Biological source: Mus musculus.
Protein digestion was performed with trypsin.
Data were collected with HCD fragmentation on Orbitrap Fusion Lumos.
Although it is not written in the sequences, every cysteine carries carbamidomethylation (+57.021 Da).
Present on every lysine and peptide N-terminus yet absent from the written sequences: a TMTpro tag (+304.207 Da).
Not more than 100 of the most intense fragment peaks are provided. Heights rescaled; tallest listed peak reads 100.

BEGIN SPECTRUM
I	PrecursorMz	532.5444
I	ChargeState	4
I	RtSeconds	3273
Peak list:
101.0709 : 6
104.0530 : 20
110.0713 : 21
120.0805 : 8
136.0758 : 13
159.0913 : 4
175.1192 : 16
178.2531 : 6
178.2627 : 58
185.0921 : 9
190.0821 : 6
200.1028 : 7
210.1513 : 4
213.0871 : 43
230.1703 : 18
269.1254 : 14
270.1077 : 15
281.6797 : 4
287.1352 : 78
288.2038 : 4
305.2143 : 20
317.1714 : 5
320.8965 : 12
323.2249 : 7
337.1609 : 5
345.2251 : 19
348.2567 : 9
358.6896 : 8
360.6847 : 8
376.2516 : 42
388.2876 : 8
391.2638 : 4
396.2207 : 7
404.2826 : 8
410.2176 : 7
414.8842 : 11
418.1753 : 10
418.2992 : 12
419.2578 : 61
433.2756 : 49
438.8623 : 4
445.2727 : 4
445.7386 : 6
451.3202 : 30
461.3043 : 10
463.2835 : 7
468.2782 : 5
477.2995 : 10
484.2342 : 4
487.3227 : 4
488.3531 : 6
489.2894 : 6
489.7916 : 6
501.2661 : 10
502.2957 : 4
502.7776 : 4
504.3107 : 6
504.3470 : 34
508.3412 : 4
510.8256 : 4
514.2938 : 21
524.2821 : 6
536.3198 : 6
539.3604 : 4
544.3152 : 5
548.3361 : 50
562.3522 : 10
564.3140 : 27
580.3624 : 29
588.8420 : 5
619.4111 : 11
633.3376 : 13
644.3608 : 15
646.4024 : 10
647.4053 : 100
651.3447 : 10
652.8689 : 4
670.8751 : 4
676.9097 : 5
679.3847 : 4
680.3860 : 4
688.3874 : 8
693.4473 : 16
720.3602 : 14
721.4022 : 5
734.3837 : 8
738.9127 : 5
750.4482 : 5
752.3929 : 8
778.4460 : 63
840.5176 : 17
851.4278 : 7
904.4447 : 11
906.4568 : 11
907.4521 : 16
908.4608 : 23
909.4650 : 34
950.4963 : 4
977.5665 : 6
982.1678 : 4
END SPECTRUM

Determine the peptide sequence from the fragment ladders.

The precursor at m/z 532.5444 with charge 4+ has a neutral mass of 2126.148 Da.

y ions in order from the C-terminus, measured from water plus a proton (19.018):
y1 451.3202: +432.3024 = K(+304.21)
y2 580.3624: +129.0422 = E
y3 693.4473: +113.0849 = L/I
y4 840.5176: +147.0703 = F
y5 977.5665: +137.0489 = H
From the final y ion to the full peptide (MH+): 1149.59 = a gap, left open

b ladder, read from the N-terminal end, beginning with a proton (1.007):
b1 376.2516: +375.2443 = A with the terminal +304.21
b2 433.2756: +57.0240 = G
b3 564.3140: +131.0384 = M
b4 651.3447: +87.0307 = S
b5 752.3929: +101.0482 = T

The complement of y 977.5665 lies 398.20 from b 752.3929: a gap, left open

Combined: AGMST[gap 398.20]HFLEK. These steps give only the mass of each gap. Read L as L or I.

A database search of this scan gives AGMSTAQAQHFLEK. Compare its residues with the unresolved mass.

AQAQ weighs 398.191, for the gap of 398.20.
Calculated mass 2126.144 Da; observed 2126.148 Da.

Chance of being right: 99%
Fragment ions: 433.2756: b2 | 376.2516: b1 | 451.3202: y1 | 580.3624: y2 | 564.3140: b3 | 110.0713: Imm-H | 305.2143: tag ion | 104.0530: Imm-M | 840.5176: y4 | 693.4473: y3 | 644.3608: y8-NH3^2 | 633.3376: b4-H2O | 651.3447: b4 | 562.3522: y2-H2O | 348.2567: a1 | 752.3929: b5 | 734.3837: b5-H2O | 120.0805: Imm-F | 688.3874: y9^2 | 977.5665: y5 | 489.7916: y5^2 13C | 101.0709: Imm-Q | 489.2894: y5^2 | 536.3198: a3 | 738.9127: y10^2 | 337.1609: int. AQH | 588.8420: y7^2 | 544.3152: y6-H2O^2 | 652.8689: y8^2 | 679.3847: y9-H2O^2 | 484.2342: int. AQHF | 281.6797: y2-H2O^2